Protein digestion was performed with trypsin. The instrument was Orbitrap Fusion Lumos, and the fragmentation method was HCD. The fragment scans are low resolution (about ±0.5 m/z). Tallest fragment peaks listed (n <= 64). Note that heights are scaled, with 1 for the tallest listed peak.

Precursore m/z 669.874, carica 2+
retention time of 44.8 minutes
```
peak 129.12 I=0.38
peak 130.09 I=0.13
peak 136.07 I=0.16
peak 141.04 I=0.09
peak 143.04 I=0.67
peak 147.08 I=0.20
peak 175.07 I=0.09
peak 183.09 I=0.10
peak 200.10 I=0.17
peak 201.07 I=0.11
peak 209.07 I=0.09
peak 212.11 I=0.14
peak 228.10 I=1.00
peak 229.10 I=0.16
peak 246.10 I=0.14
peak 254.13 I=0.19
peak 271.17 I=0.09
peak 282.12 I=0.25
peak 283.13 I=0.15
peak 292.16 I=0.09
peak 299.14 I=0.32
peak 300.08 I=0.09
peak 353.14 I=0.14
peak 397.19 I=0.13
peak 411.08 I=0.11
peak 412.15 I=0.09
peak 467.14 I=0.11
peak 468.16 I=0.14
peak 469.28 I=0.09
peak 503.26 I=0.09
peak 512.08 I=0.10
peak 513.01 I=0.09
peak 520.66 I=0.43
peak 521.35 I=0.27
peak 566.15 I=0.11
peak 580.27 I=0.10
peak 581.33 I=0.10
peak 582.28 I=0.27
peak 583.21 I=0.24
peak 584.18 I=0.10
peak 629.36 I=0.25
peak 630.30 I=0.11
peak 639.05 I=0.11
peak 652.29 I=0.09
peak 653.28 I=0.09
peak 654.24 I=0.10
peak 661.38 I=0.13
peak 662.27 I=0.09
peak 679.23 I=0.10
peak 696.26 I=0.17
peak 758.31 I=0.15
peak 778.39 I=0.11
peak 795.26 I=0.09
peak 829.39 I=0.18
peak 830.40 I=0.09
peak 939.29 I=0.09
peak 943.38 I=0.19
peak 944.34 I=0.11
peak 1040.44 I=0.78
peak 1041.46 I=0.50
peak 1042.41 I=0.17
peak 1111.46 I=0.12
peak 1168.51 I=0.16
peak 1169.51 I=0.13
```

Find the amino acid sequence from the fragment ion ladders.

Precursor m/z = 669.874, charge = 2+, neutral mass = 1337.733 Da.

y-ion ladder, read starting at the C-terminus, from H2O plus a proton (19.018):
y1 147.08: +128.06 = K/Q
y2 246.10: +99.02 = V
y 629.36: +383.26 = a gap that this step does not resolve
y 758.31: +128.95 = E
y 829.39: +71.08 = A
y 943.38: +113.99 = N
y 1040.44: +97.06 = P
y 1111.46: +71.02 = A
y 1168.51: +57.05 = G
From: last y ion; to: whole peptide (MH+); difference: 170.23 = L/I with the terminal +57.02

Reading the b ions from the N-terminus, with a proton (1.007) as the start:
b2 228.10: +227.09 = a gap that may be A + R, or K/Q + V, or L/I + N (this step gives no order)
b3 299.14: +71.04 = A

Reading, N- to C-terminus: (+57.02)-LGAPNAE(383.26 Da)V(K/Q) (unresolved stretches are given as masses). Any L could be I.

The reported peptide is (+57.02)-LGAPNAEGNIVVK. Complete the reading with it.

383.26 Da is GNIV, whose residues add up to 383.217.
Peptide mass: 1337.730 Da (calculated).

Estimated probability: 85%
Peaks accounted for: 129.12 (y1-H2O+) | 143.04 (a1+) | 147.08 (y1+) | 200.10 (a2+) | 228.10 (b2+) | 246.10 (y2+) | 271.17 (a3+) | 299.14 (b3+) | 520.66 (y10++) | 629.36 (y6+) | 630.30 (y6+ 13C) | 758.31 (y7+) | 829.39 (y8+) | 830.40 (y8+ 13C) | 943.38 (y9+) | 944.34 (y9+ 13C) | 1040.44 (y10+) | 1041.46 (y10+ 13C) | 1111.46 (y11+) | 1168.51 (y12+) | 1169.51 (y12+ 13C)